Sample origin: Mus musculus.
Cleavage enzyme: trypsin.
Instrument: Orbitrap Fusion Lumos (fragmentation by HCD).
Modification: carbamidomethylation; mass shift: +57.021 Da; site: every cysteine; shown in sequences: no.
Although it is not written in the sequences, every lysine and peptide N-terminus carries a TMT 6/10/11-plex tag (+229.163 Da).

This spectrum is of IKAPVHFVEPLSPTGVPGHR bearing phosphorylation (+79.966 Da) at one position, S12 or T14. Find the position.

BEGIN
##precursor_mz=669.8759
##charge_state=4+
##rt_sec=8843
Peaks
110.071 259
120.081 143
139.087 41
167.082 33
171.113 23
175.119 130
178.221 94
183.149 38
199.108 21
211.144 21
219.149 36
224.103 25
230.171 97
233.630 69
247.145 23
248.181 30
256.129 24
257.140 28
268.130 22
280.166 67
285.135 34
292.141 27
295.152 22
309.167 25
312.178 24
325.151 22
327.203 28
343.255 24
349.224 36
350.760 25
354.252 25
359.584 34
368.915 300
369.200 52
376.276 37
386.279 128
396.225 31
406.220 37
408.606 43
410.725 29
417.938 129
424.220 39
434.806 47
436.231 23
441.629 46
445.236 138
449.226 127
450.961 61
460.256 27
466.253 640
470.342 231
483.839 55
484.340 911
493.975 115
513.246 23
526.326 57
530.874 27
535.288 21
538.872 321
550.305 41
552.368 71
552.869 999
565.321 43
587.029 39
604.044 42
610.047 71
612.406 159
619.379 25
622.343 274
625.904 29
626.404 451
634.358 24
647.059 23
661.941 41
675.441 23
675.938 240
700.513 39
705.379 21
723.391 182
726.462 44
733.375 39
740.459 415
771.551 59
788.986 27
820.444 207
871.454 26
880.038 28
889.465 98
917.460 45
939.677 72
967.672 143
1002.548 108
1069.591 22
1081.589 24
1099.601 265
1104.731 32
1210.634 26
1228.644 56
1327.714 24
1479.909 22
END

S12 fits y8^2 at 410.725, y7 at 723.391 and y8 at 820.444; the alternative, T14, fails to. The modification is assigned to S12: IKAPVHFVEPLS(+79.97)PTGVPGHR.

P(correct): 99%
Identified fragments:
110.071 → Imm-H
120.081 → Imm-F
171.113 → internal PT-CO
175.119 → y1
183.149 → internal PL-CO
199.108 → internal PT
211.144 → internal PL
219.149 → internal FV-CO
230.171 → intact tag
233.630 → y4^2
247.145 → internal FV
256.129 → internal PTG
257.140 → internal HF-CO
285.135 → internal HF
292.141 → internal PGH
295.152 → y2-NH3
312.178 → y2
343.255 → b1
350.760 → b2^2
368.915 → b6^3
369.200 → y3
386.279 → b3^2
410.725 → y8^2
417.938 → b7^3
434.806 → b4^2
445.236 → y9-H3PO4^2
449.226 → y4-NH3
450.961 → b8^3
466.253 → y4
484.340 → b5^2
493.975 → b9^3
513.246 → internal HFVE
526.326 → b10^3
550.305 → y11-H3PO4^2
552.869 → b6^2
565.321 → y5
622.343 → y6
626.404 → b7^2
675.938 → b8^2
700.513 → b2
705.379 → y7-H2O
723.391 → y7
740.459 → b9^2
771.551 → b3
788.986 → b10^2
820.444 → y8
880.038 → b12-H3PO4^2
889.465 → y9-H3PO4
939.677 → a5
967.672 → b5
1002.548 → y10-H3PO4
1099.601 → y11-H3PO4
1104.731 → b6
1228.644 → y12-H3PO4
1327.714 → y13-H3PO4
1479.909 → b9